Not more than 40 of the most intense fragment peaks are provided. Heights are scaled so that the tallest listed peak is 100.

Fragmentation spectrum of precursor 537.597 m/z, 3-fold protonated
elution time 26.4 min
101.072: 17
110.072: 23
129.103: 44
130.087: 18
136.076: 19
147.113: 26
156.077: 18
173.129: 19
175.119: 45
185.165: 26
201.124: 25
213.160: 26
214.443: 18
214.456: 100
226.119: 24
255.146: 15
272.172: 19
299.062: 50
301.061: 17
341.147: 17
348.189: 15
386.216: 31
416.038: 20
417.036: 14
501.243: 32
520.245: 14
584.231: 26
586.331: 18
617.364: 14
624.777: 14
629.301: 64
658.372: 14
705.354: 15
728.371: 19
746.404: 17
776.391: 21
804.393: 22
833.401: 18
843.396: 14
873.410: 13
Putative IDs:
1) VLSPQDQDVQDNPR (confidence 0.99)
Modified residues: none
Molecular formula: C66H107N21O26
Theoretical neutral mass: 1609.7696 Da
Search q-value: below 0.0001
Source protein: 12S rRNA N(4)-cytidine methyltransferase METTL15 (METTL15, A6NJ78)
Position in protein: 382-395
Observed mass: 1609.769 Da
Ion assignments: [(101.072, "immonium Q"), (175.119, "y1"), (185.165, "a2"), (213.160, "b2"), (255.146, "y2-NH3"), (272.172, "y2"), (341.147, "int PQD"), (386.216, "y3"), (501.243, "y4"), (584.231, "int PQDQD"), (629.301, "y5"), (728.371, "y6"), (843.396, "y7")]

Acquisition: The proteins were cleaved with trypsin. Fragmentation technique: HCD.